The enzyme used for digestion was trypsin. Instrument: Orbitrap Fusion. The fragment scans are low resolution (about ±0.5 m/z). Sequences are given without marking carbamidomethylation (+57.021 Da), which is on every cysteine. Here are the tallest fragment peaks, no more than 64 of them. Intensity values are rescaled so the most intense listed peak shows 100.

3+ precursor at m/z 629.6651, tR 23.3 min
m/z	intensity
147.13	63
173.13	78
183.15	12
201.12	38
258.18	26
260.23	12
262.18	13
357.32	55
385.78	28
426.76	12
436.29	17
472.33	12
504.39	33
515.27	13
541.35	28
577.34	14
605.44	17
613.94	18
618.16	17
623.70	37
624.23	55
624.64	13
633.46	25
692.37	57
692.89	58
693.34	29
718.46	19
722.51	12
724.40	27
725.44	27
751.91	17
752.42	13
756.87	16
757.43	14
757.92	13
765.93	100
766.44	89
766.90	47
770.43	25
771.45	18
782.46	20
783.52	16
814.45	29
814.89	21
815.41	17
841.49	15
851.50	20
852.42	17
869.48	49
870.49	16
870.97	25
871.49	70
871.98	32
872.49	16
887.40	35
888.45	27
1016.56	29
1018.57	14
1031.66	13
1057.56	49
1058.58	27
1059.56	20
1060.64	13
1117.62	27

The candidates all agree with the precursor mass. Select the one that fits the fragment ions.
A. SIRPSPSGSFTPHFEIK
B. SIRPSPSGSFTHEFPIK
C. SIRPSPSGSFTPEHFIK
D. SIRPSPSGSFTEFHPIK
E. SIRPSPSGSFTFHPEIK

The answer is SIRPSPSGSFTHEFPIK, option B.

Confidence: 0.99
Identified fragments: 147.13 = y1, 260.23 = y2, 357.32 = y3, 504.39 = y4, 633.46 = y5, 770.43 = y6, 385.78 = y6++, 871.49 = y7, 1018.57 = y8, 201.12 = b2, 541.35 = b5, 725.44 = b7, 782.46 = b8, 869.48 = b9, 1016.56 = b10, 1117.62 = b11, 692.37 = b13++, 814.45 = b15++, 870.97 = b16++, 752.42 = y6-H2O, 183.15 = b2-H2O, 851.50 = b9-H2O, 173.13 = a2, 436.29 = b4-H2O or y7++, 756.87 = b14-H2O++ or y14-H2O++, 765.93 = y14++ or b14++, 623.70 = parent-H2O+++, 870.49 = b9 M+1